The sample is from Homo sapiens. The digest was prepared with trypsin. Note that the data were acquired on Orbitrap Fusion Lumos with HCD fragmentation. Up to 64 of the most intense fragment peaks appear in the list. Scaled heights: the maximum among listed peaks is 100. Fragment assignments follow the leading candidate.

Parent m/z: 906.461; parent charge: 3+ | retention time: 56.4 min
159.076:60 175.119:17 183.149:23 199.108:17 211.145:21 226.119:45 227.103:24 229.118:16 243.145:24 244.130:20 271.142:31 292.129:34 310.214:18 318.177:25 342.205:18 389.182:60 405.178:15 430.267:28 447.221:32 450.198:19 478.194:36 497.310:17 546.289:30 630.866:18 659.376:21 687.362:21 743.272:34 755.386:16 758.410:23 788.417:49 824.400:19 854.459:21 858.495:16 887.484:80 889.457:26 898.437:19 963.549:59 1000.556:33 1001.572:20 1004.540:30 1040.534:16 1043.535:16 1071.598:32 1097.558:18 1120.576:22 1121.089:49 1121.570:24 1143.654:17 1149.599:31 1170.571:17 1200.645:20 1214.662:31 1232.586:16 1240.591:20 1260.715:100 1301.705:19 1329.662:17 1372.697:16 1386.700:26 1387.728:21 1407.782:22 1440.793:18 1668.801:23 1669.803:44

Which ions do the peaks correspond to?
292.13 = b3; 318.18 = y3; 342.21 = IVE internal; 447.22 = y4; 450.20 = a4; 478.19 = b4; 497.31 = PASLK internal; 546.29 = y5; 659.38 = y6; 788.42 = y7; 887.48 = y8; 1000.56 = y9; 1071.60 = y10; 1120.58 = y21++; 1200.65 = y11; 1232.59 = b11; 1386.70 = y13

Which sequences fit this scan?
1. SGFE(cam)PASLKEEVGEEAIVELVENGK, probable